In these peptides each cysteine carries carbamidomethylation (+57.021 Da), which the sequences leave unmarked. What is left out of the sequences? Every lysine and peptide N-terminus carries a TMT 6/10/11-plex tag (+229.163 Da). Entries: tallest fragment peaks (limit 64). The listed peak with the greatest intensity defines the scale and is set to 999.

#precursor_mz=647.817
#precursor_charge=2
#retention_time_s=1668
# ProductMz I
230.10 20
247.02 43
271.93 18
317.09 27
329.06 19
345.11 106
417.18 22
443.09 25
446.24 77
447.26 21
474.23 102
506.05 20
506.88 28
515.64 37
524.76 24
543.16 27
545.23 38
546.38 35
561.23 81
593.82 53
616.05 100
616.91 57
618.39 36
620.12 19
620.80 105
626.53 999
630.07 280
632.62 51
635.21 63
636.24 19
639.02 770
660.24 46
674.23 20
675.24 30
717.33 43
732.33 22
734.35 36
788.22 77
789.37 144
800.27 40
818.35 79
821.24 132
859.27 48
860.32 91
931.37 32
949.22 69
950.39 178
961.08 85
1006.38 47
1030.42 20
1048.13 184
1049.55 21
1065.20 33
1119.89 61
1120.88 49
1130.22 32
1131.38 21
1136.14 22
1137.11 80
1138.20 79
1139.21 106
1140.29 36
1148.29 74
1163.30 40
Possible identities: {"DESVGTMGNR": "99%"}
Monoisotopic mass: 1293.6186 Da
Explained intensity: 36%
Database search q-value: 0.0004
What each peak is:
ion	m/z
a1+	317.09
y3-NH3+	329.06
b1+	345.11
a2+	446.24
b2+	474.23
b3-H2O+	543.16
b3+	561.23
y6+	635.21
y6+ M+1	636.24
p-H2O++	639.02
b4+	660.24
b5+	717.33
y7+	734.35
b6-H2O+	800.27
b6+	818.35
y8+	821.24
b7-H2O+	931.37
y9+	950.39
b8+	1006.38

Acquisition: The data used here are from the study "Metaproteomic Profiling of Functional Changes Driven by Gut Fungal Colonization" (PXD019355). Source species: Mus musculus. Sample conditions: material: jejunal tissue. The digestion used trypsin. The instrument in this experiment was Orbitrap Fusion Lumos; ions were fragmented by CID. The fragment scans are low resolution (about ±0.5 m/z).